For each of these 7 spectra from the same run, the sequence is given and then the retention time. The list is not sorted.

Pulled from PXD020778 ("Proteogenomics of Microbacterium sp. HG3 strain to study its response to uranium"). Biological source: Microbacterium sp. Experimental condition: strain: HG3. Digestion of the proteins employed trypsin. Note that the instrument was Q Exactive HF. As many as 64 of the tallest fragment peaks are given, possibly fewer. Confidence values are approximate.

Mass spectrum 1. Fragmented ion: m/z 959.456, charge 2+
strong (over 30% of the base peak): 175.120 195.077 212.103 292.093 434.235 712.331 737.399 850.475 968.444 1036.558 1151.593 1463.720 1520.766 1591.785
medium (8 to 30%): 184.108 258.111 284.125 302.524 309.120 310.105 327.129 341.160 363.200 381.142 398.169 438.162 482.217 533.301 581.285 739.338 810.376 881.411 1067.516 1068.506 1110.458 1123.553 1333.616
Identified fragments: 175.12 y1 | 363.20 y3 | 434.24 y4 | 533.30 y5 | 737.40 y7 | 850.48 y8 | 1036.56 y9 | 1151.59 y10 | 1463.72 y13 | 1520.77 y14 | 1591.79 y15 | 212.10 b2 | 327.13 b3 | 398.17 b4 | 195.08 b2-NH3 | 309.12 b3-H2O | 310.11 b3-NH3 | 381.14 b4-NH3 | 438.16 b5-NH3 | 184.11 a2 | 284.13 PDA internal
Top candidate: NPDAGPSQDWLGFVASTR
Probability correct: 0.99
Probably mixed in: NHMVVMPDADIDAAADAAVSAAYGSAGER/3 at m/z 959.10, with 482.22 b4 | 581.29 b5 | 712.33 b6 | 739.34 y7 | 810.38 y8 | 881.41 y9 | 968.44 y10 | 1067.52 y11
Retention time: 90.2 min

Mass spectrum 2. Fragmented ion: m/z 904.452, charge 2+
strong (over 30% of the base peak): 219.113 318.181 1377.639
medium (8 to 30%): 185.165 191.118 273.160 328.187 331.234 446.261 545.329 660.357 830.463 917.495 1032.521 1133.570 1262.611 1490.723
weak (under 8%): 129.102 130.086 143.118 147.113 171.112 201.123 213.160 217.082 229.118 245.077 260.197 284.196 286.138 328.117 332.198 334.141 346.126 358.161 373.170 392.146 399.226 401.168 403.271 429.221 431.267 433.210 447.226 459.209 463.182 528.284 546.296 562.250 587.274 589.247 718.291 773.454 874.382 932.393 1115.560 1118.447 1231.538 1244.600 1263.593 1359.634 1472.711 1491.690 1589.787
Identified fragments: 147.11 y1 | 260.20 y2 | 331.23 y3 | 446.26 y4 | 545.33 y5 | 660.36 y6 | 830.46 y8 | 917.50 y9 | 1032.52 y10 | 1133.57 y11 | 1262.61 y12 | 1377.64 y13 | 1490.72 y14 | 1589.79 y15 | 219.11 b2 | 318.18 b3 | 431.27 b4 | 546.30 b5 | 129.10 y1-H2O | 130.09 y1-NH3 | 1115.56 y11-H2O | 1244.60 y12-H2O | 1359.63 y13-H2O | 1472.71 y14-H2O | 528.28 b5-H2O | 191.12 a2 | 403.27 a4 | 143.12 AV-CO internal | 171.11 AV internal | 185.17 VL-CO internal | 201.12 LD-CO internal | 213.16 VL internal | 217.08 TD internal | 229.12 LD internal | 245.08 DE internal | 284.20 AVL internal | 286.14 GLD internal | 328.12 DET-H2O internal | 328.19 VLD internal | 346.13 DET internal | 358.16 LDE internal | 373.17 DSGL internal | 399.23 AVLD internal | 401.17 DVDA internal | 459.21 LDET internal
Top candidate: FAVLDETDSGLDVDALK
Probability correct: 0.99
Retention time: 88.3 min

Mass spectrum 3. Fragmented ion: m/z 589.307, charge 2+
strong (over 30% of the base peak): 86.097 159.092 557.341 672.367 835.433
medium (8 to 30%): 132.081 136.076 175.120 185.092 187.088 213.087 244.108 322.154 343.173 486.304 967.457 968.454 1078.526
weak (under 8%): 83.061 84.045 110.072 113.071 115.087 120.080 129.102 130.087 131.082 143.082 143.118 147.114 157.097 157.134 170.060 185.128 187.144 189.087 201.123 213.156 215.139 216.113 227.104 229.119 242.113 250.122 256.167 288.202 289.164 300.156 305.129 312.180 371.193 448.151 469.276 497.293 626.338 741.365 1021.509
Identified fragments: 175.12 y1 | 486.30 y4 | 557.34 y5 | 672.37 y6 | 835.43 y7 | 1021.51 y8 | 1078.53 y9 | 157.10 b2 | 343.17 b3 | 469.28 y4-NH3 | 129.10 a2 | 187.14 IT-CO internal | 215.14 IT internal | 216.11 GW-CO internal | 244.11 GW internal | 86.10 immonium L/I | 136.08 immonium Y | 159.09 immonium W
Top candidate: VGWYDAPITR
Probability correct: 0.90
Retention time: 58.0 min

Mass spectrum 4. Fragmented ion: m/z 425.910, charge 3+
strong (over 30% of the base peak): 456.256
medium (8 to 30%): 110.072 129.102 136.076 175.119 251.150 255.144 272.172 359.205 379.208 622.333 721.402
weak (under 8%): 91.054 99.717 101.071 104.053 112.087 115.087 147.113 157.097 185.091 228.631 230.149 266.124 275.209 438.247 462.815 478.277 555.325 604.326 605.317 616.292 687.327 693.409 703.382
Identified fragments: 175.12 y1 | 272.17 y2 | 359.21 y3 | 456.26 y4 | 228.63 y4^2 | 555.33 y5 | 251.15 b2 | 379.21 b3 | 478.28 b4 | 622.33 b6 | 721.40 b7 | 255.14 y2-NH3 | 438.25 y4-H2O | 693.41 y7-H2O | 604.33 b6-H2O | 703.38 b7-H2O | 129.10 GV-CO internal | 157.10 GV internal | 185.09 PS internal | 266.12 HQ internal | 101.07 immonium Q | 110.07 immonium H | 112.09 immonium R-NH3
Top candidate: LHQVSGVVPSPR
Probability correct: 0.99
Retention time: 17.3 min

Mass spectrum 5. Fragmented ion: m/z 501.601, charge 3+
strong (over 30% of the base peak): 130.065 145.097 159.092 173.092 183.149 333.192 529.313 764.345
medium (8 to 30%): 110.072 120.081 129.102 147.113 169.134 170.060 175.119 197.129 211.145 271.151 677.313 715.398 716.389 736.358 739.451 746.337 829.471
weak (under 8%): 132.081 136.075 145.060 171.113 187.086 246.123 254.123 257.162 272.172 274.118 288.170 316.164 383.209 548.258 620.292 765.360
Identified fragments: 147.11 y1 | 333.19 y2 | 529.31 y4 | 739.45 y6 | 271.15 b2 | 620.29 b4 | 677.31 b5 | 764.35 b6 | 129.10 y1-H2O | 316.16 y2-NH3 | 254.12 b2-NH3 | 746.34 b6-H2O | 145.06 GS internal | 169.13 PV-CO internal | 183.15 PI-CO internal | 197.13 PV internal | 211.15 PI internal | 383.21 PVW internal | 136.08 immonium Y | 159.09 immonium W
Top candidate: NRYWGSPIPVWK
Probability correct: 0.99
Retention time: 62.5 min

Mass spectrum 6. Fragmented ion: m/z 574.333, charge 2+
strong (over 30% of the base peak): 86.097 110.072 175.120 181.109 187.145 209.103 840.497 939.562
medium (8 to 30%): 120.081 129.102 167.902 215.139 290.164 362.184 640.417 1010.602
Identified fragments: 175.12 y1 | 640.42 y6 | 840.50 y8 | 939.56 y9 | 1010.60 y10 | 209.10 b2 | 290.16 b3-H2O | 181.11 a2 | 86.10 immonium L/I | 110.07 immonium H
Top candidate: HAVEAGVPVLR
Probability correct: 0.99
Retention time: 26.4 min

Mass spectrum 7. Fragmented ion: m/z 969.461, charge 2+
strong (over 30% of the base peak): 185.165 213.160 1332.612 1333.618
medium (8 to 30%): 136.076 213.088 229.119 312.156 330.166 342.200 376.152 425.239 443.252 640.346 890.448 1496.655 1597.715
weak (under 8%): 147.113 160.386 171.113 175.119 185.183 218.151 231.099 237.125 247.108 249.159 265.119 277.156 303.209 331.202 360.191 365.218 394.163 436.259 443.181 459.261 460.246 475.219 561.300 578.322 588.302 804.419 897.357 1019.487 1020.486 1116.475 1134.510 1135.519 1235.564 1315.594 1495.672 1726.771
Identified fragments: 147.11 y1 | 218.15 y2 | 365.22 y3 | 436.26 y4 | 640.35 y6 | 890.45 y8 | 1019.49 y9 | 1134.51 y10 | 1235.56 y11 | 1332.61 y12 | 1495.67 y13 | 213.16 b2 | 342.20 b3 | 443.25 b4 | 804.42 b7 | 1135.52 b10 | 1315.59 y12-NH3 | 425.24 b4-H2O | 588.30 b5-H2O | 185.17 a2 | 213.09 ET-H2O internal | 229.12 VE internal | 231.10 ET internal | 237.13 TY-CO internal | 247.11 TY-H2O internal | 265.12 TY internal | 312.16 VET-H2O internal | 330.17 VET internal | 376.15 ETY-H2O internal | 394.16 ETY internal | 443.18 PTDE internal | 136.08 immonium Y
Top candidate: IVETYPTDESYGFAFAK
Probability correct: 0.99
Retention time: 76.4 min